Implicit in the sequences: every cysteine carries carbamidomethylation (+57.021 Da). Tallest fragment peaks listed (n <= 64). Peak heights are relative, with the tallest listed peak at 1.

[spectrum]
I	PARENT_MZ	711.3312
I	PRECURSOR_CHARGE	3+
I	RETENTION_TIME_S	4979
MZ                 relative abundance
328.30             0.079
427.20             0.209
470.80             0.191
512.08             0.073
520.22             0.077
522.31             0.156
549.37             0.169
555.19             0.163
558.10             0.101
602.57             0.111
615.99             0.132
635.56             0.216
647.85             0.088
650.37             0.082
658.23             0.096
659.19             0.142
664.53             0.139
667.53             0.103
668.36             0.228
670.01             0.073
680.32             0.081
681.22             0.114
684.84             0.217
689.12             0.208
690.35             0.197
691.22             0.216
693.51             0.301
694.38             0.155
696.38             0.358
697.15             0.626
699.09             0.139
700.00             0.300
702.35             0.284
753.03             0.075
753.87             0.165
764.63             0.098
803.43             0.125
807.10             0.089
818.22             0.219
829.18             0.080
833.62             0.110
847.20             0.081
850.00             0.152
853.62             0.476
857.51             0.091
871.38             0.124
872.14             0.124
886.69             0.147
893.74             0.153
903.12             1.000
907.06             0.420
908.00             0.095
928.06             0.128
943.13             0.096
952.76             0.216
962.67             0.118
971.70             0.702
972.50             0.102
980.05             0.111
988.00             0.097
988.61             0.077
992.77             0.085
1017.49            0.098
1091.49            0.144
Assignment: [Carbamyl]-NAVVAKFEDEEHDEDTIK [fair, 80%]
Precursor neutral mass: 2130.972 Da
What each peak is: 328.30 b3, 427.20 b4, 615.99 y10++, 680.32 y11++, 702.35 y6-H2O, 753.87 y12++, 764.63 b13++, 818.22 y13++, 829.18 b14++, 853.62 y14++, 857.51 y7, 886.69 b15++, 903.12 y15++, 952.76 y16++, 988.00 y17++, 1017.49 b9

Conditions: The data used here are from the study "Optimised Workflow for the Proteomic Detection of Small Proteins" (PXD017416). The sample was taken from Bacillus subtilis subsp. subtilis str. 168. Experimental condition: strain: 168 trp+; material: cells; extract: Lys-C digest; method: LTQ Orbitrap Elite, CID. Method used for fragmentation: CID. Expect fragment mass errors of up to 0.5 m/z.